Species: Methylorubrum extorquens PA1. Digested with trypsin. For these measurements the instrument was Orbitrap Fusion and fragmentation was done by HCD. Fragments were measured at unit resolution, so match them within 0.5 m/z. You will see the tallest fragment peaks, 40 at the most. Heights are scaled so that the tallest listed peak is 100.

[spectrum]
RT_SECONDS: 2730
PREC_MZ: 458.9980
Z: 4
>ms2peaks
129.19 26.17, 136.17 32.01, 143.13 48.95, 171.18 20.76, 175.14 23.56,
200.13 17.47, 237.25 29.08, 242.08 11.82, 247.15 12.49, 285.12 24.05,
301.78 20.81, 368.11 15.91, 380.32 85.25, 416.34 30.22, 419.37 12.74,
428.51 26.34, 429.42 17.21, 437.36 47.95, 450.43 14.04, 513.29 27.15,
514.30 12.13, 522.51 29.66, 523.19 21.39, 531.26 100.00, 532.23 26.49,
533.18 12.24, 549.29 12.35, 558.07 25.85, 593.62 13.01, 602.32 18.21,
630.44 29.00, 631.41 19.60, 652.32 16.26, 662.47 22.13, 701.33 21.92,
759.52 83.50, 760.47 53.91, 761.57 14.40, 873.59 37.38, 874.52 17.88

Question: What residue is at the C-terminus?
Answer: Arginine, R.

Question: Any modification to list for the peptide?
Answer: None.

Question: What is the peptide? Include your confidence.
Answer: EGAKYVAAGINPMDLKR
Confidence: 0.99
Next best: none close

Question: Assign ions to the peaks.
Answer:
  136.17 immonium Y
  175.14 y1
  380.32 y6(2+)
  416.34 y3
  437.36 y7(2+)
  522.51 y9(2+)
  531.26 y4
  532.23 y4 13C
  549.29 b5
  558.07 y10(2+)
  593.62 y11(2+)
  630.44 b6-H2O
  652.32 b13(2+)
  662.47 y5
  759.52 y6
  873.59 y7
  874.52 y7 13C

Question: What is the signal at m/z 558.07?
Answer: What appears at m/z 558.07 is y10(2+), namely the last 10 residues (AGINPMDLKR), charge 2+.